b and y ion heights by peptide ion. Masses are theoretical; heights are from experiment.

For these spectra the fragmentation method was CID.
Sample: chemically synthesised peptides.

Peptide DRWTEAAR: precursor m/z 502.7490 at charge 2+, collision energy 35
175.12 11 y1
246.16 1 y2
272.14 3 b2
274.15 1 y5^2
280.13 1 b4^2
317.19 12 y3
367.19 1 y6^2
380.17 1 b6^2
415.69 1 b7^2
445.24 100 y7^2
458.21 6 b3
547.28 5 y5
559.26 1 b4
688.30 10 b5
733.36 12 y6
759.34 2 b6
830.38 8 b7
889.46 1 y7

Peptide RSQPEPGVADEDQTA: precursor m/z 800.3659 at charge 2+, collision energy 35
244.14 2 b2
319.16 1 y3
372.20 13 b3
426.22 1 b8^2
434.19 1 y4
461.74 1 b9^2
469.25 1 b4
563.23 2 y5
583.78 1 b11^2
598.29 100 b5
641.29 2 b12^2
678.26 7 y6
695.35 2 b6
705.32 35 b13^2
749.29 28 y7
752.37 2 b7
755.84 97 b14^2
848.36 1 y8
851.44 52 b8
905.38 1 y9
922.47 22 b9
1002.44 82 y10
1037.50 7 b10
1131.48 1 y11
1166.54 9 b11
1228.53 18 y12
1281.57 7 b12
1356.59 2 y13
1409.63 5 b13
1443.62 1 y14

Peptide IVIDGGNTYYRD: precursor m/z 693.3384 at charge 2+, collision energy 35
213.16 8 b2
290.15 5 y2
326.24 4 b3
416.19 1 y6^2
441.27 5 b4
453.21 16 y3
473.21 1 y8^2
498.29 2 b5
530.72 1 y9^2
555.31 1 b6
587.26 100 y10^2
616.27 13 y4
626.82 11 b11^2
636.80 6 y11^2
669.36 2 b7
717.32 7 y5
770.40 3 b8
831.36 5 y6
888.38 9 y7
933.47 5 b9
945.41 19 y8
1060.43 37 y9
1096.53 3 b10
1173.52 35 y10
1272.59 1 y11